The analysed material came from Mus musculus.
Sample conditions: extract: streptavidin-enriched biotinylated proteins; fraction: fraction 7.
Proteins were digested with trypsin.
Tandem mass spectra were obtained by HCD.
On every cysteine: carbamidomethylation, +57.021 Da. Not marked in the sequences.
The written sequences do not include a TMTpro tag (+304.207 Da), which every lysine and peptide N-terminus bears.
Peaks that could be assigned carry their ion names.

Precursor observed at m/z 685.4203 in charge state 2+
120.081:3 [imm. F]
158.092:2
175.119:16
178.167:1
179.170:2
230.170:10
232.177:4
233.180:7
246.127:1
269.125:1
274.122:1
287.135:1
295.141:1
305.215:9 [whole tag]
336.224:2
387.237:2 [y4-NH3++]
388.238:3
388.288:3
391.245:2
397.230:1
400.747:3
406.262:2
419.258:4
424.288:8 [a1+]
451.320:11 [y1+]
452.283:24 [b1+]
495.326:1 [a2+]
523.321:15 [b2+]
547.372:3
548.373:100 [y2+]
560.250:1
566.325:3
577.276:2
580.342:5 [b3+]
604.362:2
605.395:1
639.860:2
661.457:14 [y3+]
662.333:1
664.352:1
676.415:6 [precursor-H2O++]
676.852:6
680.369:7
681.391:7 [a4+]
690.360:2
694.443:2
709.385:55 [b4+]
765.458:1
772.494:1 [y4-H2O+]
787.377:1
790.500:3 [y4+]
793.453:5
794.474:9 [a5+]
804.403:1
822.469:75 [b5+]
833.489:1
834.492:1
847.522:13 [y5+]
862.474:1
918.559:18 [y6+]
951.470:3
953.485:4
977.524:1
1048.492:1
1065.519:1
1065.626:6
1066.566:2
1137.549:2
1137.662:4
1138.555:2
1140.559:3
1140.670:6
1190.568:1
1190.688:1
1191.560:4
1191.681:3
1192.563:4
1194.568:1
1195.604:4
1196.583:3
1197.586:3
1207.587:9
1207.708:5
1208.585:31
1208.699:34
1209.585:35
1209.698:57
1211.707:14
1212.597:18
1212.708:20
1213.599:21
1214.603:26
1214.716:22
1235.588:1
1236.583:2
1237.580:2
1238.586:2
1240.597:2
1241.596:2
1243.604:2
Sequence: FAGEIPK, secure
Modified residues: only the fixed ones; Backbone bonds with an ion: 6 of 6; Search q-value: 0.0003; Taxon: Mus musculus; Cleavage: one end was not made by the enzyme